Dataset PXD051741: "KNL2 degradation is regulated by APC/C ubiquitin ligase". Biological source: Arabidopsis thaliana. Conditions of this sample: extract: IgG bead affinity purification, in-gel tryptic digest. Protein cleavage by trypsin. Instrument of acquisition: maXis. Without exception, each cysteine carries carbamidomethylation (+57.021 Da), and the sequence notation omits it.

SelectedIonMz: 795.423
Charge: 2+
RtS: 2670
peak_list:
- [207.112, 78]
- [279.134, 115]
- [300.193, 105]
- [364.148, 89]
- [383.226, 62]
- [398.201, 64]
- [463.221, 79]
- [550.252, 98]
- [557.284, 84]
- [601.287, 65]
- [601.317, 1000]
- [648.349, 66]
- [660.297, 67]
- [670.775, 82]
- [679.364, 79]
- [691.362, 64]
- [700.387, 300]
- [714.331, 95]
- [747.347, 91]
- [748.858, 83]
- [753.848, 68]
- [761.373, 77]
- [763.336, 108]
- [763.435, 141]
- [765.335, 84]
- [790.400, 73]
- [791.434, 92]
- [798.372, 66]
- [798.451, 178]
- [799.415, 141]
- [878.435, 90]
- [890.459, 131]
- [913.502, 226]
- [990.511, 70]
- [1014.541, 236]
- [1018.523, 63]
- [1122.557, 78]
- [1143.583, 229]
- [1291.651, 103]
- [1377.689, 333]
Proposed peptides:
1. LVSFETNVVPEEVK - 99%
Elemental formula: C72H116N16O24; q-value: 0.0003; Measured neutral mass: 1588.831 Da
Fragment ions:
ion	m/z
y(5)	601.317
y(12)	1377.689
y(6)	700.387
y(9)	1014.541
y(10)	1143.583
y(8)	913.502
b(8)	890.459
b(3)	300.193
int. SFE	364.148
int. VSFE	463.221